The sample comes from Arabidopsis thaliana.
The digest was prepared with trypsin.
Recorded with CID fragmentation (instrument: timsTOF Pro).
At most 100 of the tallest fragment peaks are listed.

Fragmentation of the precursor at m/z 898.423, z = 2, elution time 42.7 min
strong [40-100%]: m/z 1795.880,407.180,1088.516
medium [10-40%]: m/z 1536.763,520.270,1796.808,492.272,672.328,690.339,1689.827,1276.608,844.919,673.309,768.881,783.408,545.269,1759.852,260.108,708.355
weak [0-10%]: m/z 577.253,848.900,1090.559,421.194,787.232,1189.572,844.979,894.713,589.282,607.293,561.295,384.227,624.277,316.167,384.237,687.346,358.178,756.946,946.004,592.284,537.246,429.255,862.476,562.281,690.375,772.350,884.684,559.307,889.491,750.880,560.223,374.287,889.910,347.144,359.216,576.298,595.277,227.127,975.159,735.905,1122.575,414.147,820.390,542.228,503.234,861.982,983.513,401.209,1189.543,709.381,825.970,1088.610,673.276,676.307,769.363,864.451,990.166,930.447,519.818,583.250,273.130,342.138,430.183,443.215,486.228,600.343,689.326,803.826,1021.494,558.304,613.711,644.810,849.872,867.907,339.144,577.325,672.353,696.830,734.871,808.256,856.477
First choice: VC(+57.02)FLSTPDGENC(+57.02)GLVK
Confidence: fairly confident, 90%
Molecular formula: C76H122N20O26S2; Backbone bonds with an ion: 7 of 15; Measured neutral mass: 1794.831 Da; Order not fixed by the main ion series: P7-E10, N11-K16
Fragment ions:
b2: 260.108
b3: 407.180
internal-C(+57.02)FL: 421.194
a4: 492.272
b4: 520.270
y5-NH3: 559.307
b5-H2O: 589.282
y11(2+): 595.277
b5: 607.293
b6-H2O: 690.339
y6: 690.375
b6: 708.355
y14(2+): 768.881
y15(2+): 848.900
precursor-NH3(2+): 889.910
y10: 1088.516
y11: 1189.543
y12: 1276.608
y14: 1536.763